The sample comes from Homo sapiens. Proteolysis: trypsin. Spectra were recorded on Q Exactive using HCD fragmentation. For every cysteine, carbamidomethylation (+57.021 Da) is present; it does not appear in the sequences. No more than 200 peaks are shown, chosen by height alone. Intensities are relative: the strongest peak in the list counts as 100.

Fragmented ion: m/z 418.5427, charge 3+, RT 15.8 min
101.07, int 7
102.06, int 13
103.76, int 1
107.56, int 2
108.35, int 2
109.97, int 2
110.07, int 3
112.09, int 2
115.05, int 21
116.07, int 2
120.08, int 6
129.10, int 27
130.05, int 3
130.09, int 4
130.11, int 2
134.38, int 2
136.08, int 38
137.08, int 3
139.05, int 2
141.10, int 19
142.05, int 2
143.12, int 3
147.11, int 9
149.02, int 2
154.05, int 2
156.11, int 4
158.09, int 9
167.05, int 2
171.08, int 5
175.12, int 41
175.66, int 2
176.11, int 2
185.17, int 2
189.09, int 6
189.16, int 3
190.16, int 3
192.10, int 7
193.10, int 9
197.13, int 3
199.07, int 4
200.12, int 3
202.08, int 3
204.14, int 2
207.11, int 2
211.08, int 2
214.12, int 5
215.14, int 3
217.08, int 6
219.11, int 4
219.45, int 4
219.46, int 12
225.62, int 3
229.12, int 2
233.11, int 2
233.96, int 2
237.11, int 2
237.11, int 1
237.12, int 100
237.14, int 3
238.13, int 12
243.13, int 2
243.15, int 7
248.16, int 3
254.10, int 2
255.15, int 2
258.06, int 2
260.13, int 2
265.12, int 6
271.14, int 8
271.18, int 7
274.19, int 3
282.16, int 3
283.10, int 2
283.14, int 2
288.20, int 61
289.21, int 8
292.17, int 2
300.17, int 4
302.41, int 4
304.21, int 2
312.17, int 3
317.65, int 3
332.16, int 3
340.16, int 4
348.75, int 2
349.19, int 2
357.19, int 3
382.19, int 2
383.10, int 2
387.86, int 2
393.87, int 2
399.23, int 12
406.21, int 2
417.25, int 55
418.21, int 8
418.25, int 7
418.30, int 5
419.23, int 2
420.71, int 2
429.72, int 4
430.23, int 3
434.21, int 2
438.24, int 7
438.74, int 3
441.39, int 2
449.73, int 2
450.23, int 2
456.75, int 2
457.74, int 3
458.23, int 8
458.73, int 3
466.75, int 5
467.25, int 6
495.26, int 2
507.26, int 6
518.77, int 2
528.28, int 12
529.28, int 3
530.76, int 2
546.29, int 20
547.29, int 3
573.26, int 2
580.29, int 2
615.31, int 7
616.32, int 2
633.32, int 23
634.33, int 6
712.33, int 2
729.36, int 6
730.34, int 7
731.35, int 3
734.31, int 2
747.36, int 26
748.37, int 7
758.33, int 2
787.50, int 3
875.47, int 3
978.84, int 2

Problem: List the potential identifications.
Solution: TYK[+114.0429]NSEELR - near certain, 99%

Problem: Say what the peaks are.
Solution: {"237.12": "a2", "288.20": "y2", "175.12": "y1", "136.08": "immonium Y", "747.36": "y6", "633.32": "y5", "546.29": "y4", "102.06": "immonium E", "399.23": "y3-H2O", "528.28": "y4-H2O", "238.13": "a2 isotope", "158.09": "y1-NH3", "289.21": "y2 isotope", "730.34": "y6-NH3", "615.31": "y5-H2O", "748.37": "y6 isotope", "271.18": "y2-NH3", "265.12": "b2", "634.33": "y5 isotope", "189.09": "internal SE-CO", "217.08": "internal SE", "507.26": "b3", "729.36": "y6-H2O", "199.07": "internal SE-H2O", "357.19": "internal K[+114.0429]N", "731.35": "y6-NH3 isotope", "547.29": "y4 isotope", "202.08": "internal NS", "200.12": "y3-H2O++", "137.08": "immonium Y isotope", "215.14": "internal EL-CO", "529.28": "y4-H2O isotope", "406.21": "internal YK[+114.0429]", "573.26": "internal K[+114.0429]NSE", "112.09": "immonium R-NH3", "616.32": "y5-H2O isotope", "495.26": "y7++", "243.13": "internal EL"}

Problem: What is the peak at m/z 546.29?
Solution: m/z 546.29 is y4: the last 4 residues (EELR), charge 1+.

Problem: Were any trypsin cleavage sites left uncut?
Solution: No missed sites.

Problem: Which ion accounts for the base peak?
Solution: The ion at m/z 237.12 is a2, corresponding to the first 2 residues (TY), charge 1+, minus CO.